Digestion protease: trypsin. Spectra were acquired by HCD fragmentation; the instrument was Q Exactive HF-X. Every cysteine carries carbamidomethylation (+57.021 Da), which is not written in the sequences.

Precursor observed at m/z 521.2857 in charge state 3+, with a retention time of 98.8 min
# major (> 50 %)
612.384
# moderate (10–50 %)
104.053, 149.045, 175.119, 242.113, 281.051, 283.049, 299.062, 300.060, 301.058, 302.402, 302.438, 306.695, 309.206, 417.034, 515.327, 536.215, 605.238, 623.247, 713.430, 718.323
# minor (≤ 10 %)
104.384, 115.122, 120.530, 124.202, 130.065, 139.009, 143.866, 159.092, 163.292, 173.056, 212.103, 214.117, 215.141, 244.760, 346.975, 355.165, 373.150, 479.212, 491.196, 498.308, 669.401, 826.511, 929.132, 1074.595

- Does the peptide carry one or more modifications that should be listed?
  None to report.

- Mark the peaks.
  y1 175.119 | y4 515.327 | y5 612.384 | y5^2 306.695 | y6 713.430 | y7 826.511 | b3 242.113 | b4 373.150 | b5 536.215 | b6 623.247 | y4-NH3 498.308 | b6-H2O 605.238 | b7-H2O 718.323 | a3 214.117 | int PN 212.103 | Imm-M 104.053

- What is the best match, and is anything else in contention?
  {"GSPMYSIITPNILR": "99%"}

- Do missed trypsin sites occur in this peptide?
  None present.

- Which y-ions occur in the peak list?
  y1, y4, y5, y6 and y7.

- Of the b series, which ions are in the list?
  b3, b4, b5 and b6.